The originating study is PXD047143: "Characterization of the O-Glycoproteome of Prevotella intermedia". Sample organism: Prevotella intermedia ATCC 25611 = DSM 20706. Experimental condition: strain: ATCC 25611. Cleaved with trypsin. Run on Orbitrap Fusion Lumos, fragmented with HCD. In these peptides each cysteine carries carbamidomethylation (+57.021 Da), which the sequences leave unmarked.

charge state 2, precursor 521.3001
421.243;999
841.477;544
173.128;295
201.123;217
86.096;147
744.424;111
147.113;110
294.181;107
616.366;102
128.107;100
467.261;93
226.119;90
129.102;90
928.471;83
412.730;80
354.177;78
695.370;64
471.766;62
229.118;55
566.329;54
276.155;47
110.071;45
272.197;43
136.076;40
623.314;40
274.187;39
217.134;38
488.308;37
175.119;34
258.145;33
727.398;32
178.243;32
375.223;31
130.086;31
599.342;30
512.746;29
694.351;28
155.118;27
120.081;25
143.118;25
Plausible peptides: {"VTPQQLVEK": "firm"}
Modifications: none; Formula: C46H80N12O15; Monoisotopic mass: 1040.5866 Da; Precursor mass error: -0.9 ppm; Intensity explained: 82%; Cleavage: one end was not made by the enzyme; Residues the ladder does not order: none
Assignments: y7++ 421.243 | y7 841.477 | a2 173.128 | b2 201.123 | imm. L/I 86.096 | y6 744.424 | y1 147.113 | y5 616.366 | internal PQQL 467.261 | internal PQ 226.119 | y1-H2O 129.102 | y7-NH3++ 412.730 | internal PQQ 354.177 | internal PQQLVE 695.370 | y8++ 471.766 | internal VE 229.118 | internal PQQLV 566.329 | y2 276.155 | y4 488.308 | y2-H2O 258.145 | y6-NH3 727.398 | y3 375.223 | y1-NH3 130.086 | y5-NH3 599.342